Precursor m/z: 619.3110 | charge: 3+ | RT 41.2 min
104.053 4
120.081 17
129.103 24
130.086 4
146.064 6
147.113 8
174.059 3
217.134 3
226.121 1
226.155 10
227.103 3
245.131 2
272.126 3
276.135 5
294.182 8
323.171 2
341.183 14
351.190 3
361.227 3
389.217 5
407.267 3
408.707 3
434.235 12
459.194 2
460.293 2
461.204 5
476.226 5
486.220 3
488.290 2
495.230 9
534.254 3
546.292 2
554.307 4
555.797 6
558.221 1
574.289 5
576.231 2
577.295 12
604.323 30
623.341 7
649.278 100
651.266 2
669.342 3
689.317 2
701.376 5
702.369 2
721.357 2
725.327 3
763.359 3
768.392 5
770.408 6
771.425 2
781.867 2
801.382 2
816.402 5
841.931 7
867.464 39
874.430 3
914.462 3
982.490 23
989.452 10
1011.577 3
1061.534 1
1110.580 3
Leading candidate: [Acetyl]-MFGRDPKDPFSEIFK
P(correct): 99%
Alternatives: n/a
Monoisotopic mass: 1854.8975 Da | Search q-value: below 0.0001 | From protein: Heat shock protein Hsp20 (hsp20, Q6LZE5) | Precursor neutral mass: 1854.911 Da | Order not shown by the fragments: G3-R4, S11-E12
Peak assignments:
649.28 b5
867.46 y7
604.32 y10++
129.10 y1-H2O
982.49 y8
120.08 imm F
341.18 internal-DPK
434.24 y7++
989.45 b8
226.16 internal-PK
495.23 b8++
294.18 y2
147.11 y1
623.34 y5
841.93 y14++
770.41 y6
146.06 a1
555.80 y9++
461.20 internal-PFSE
574.29 internal-PFSEI
768.39 y13++
476.23 internal-FGRD
130.09 y1-NH3
104.05 imm M
874.43 b7
534.25 b4
1110.58 y9
725.33 b12++
407.27 y3
486.22 b8-H2O++
217.13 internal-PF-CO
174.06 b1
245.13 internal-PF
721.36 internal-PFSEIF
781.87 b13++

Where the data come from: The study's record names Nitratidesulfovibrio vulgaris str. Hildenborough and Methanococcus maripaludis S2. Cleavage enzyme: trypsin. Fragmentation: HCD; instrument: Orbitrap Exploris 480.